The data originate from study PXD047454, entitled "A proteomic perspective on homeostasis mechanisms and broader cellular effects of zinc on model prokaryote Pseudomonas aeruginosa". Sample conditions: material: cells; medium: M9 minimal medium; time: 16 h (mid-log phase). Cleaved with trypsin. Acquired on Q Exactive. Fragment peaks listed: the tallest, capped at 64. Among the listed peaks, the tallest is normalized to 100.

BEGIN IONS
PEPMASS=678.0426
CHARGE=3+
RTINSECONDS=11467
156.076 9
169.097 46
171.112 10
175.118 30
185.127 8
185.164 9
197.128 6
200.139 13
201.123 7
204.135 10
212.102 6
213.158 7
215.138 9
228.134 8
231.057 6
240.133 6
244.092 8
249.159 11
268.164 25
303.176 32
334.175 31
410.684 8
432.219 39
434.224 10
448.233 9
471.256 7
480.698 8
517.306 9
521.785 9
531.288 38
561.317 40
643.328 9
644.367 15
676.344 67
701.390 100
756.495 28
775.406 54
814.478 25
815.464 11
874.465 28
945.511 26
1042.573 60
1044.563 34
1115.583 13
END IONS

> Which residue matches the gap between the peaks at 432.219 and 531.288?
Subtraction gives 99.069, which matches the residue mass of valine (V) (99.068).

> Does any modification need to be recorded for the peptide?
No, there is none to report.

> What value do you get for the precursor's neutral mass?
Evaluating 3 × (m/z − 1.00728) gives 2031.106 Da.

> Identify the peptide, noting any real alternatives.
GLYLAGTQLATELGLVEGAR (99%)

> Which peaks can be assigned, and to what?
y_1 at 175.118, y_3 at 303.176, y_4 at 432.219, y_5 at 531.288, y_6 at 644.367, y_7 at 701.390, y_8 at 814.478, y_10 at 1044.563, b_2 at 171.112, b_3 at 334.175

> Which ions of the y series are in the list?
y1, y3, y4, y5, y6, y7, y8 and y10.

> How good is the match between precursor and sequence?
Referenced to the computed m/z of 678.0406, the error is +2.9 ppm.

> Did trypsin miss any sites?
No site was missed.

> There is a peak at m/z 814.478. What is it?
The annotation at m/z 814.478 is y_8, which stands for the last 8 residues (LGLVEGAR), charge 1+.